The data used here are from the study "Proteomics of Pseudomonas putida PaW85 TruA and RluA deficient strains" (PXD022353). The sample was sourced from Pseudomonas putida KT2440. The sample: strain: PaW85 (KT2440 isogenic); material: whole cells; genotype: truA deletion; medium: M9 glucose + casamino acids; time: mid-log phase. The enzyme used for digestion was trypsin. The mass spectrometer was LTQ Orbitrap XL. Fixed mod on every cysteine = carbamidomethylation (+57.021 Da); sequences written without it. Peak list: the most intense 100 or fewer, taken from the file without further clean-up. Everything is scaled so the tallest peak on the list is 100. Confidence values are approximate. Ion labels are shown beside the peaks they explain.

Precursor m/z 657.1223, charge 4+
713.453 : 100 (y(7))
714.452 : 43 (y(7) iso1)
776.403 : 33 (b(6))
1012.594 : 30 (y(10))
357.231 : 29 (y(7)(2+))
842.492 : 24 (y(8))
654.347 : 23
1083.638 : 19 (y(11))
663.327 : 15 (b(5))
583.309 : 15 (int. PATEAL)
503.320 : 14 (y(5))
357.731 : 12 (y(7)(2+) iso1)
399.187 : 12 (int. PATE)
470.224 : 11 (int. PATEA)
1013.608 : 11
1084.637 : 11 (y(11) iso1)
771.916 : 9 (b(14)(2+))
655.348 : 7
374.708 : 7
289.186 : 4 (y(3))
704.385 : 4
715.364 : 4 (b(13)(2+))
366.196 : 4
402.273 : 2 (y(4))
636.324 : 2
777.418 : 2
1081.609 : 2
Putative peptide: YKGQWLPATEALAIAGLEPLTLAAK (90%)
Precursor mass error: +0.9 ppm; Explained intensity: 86%; Bond coverage: 10 of 24; Protein: Histidine ammonia-lyase (hutH, Q88CZ7); Location: 165-189; Protein's organism: Pseudomonas putida; Precursor neutral mass: 2624.460 Da; Order taken from the database: Y1-W5, P7-A13, G16-L17, P19-L20, A23-K25